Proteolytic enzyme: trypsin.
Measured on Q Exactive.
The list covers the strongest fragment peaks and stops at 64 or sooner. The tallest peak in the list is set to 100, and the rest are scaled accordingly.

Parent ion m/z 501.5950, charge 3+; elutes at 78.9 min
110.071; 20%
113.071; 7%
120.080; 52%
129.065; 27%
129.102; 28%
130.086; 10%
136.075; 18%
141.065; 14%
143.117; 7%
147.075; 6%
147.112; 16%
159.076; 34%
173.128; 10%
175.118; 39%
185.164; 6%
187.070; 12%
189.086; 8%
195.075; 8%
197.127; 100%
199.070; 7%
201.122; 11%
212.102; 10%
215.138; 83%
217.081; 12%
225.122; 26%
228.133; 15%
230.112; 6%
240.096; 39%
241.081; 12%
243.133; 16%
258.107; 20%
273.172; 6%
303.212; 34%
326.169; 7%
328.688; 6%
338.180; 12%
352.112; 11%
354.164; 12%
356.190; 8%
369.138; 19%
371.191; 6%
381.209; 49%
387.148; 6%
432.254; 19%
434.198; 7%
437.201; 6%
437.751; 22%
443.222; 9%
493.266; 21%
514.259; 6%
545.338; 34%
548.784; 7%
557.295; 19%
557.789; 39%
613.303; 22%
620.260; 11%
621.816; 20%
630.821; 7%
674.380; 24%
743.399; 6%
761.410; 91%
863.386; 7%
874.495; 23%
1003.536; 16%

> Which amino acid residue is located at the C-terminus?
Arginine (R).

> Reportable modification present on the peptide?
Negative.

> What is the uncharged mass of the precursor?
1501.763 Da, the result of (m/z minus 1.00728) times 3.

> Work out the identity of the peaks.
175.118 y1 +R, 303.212 y2 +K, 432.254 y3 +E, 545.338 y4 +L, 273.172 y4^2+, 674.380 y5 +E, 761.410 y6 +S, 381.209 y6^2+, 874.495 y7 +I, 437.751 y7^2+, 1003.536 y8 +E, 630.821 y10^2+ +EQ, 243.133 b2 +EL, 328.688 y5-H2O^2+, 743.399 y6-H2O, 493.266 y8-H2O^2+, 557.295 y9-H2O^2+, 557.789 y9-NH3^2+, 621.816 y10-H2O^2+, 225.122 b2-H2O, 354.164 b3-H2O, 215.138 a2, 173.128 internal IS-CO, 189.086 internal SE-CO, 199.070 internal SE-H2O, 201.122 internal IS, 217.081 internal SE, 230.112 internal EQ-CO, 240.096 internal EQ-H2O, 258.107 internal EQ, 369.138 internal EQE-H2O, 371.191 internal LEQ, 387.148 internal EQE

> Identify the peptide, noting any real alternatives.
ELEQEISELEKR [near certain, 99%]

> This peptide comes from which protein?
Uncharacterized protein (A0A671U438), residues 234 to 245 (not unique: other genes encoding it, 45).

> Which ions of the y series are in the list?
y1, y2, y3, y4, y5, y6, y7, y8 and y10.